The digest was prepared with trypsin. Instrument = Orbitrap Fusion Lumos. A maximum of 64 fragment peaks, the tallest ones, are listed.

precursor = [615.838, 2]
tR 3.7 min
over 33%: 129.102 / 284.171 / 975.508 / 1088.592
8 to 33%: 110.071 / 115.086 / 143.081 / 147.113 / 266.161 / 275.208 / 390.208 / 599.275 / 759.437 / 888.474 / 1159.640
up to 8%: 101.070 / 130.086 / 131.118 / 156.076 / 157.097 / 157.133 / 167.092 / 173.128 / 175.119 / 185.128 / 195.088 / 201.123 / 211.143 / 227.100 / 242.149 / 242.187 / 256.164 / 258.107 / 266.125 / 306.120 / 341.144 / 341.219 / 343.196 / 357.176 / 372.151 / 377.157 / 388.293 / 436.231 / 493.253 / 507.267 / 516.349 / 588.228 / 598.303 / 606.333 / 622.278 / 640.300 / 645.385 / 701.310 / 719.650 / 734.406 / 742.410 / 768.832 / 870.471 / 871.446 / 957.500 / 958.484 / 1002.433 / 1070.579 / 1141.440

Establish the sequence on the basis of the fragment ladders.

Precursor m/z = 615.838, charge = 2+, neutral mass = 1229.661 Da.

y series read C-terminus first; origin at water plus a proton (19.018):
y1 147.113: +128.095 = K
y2 275.208: +128.095 = K
y3 388.293: +113.085 = L/I
y4 516.349: +128.056 = Q
y5 645.385: +129.036 = E
y6 759.437: +114.052 = N
y7 888.474: +129.037 = E
y8 975.508: +87.034 = S
y9 1088.592: +113.084 = L/I
y10 1159.640: +71.048 = A
Delta (MH+ - last y): 71.03 = A

Stepping through the b ions from the N-terminus, beginning from a proton (1.007):
b2 143.081: +142.074 = maybe A + A
b3 256.164: +113.083 = L/I
b4 343.196: +87.032 = S

So the match is AALSENEQLKK, and its mass works out to 1229.662 Da. The mass differences alone cannot distinguish L from I.

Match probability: 99%
Annotated peaks:
147.11,y1
275.21,y2
388.29,y3
516.35,y4
645.39,y5
759.44,y6
888.47,y7
975.51,y8
1088.59,y9
1159.64,y10
143.08,b2
256.16,b3
343.20,b4
129.10,y1-18
130.09,y1-17
742.41,y6-17
870.47,y7-18
871.45,y7-17
436.23,y7-17^2
957.50,y8-18
958.48,y8-17
1070.58,y9-18
115.09,a2
157.13,int. AL-28
173.13,int. LS-28
185.13,int. AL
201.12,int. LS
242.15,int. QL
242.19,int. LK
258.11,int. EQ
372.15,int. NEQ
101.07,imm Q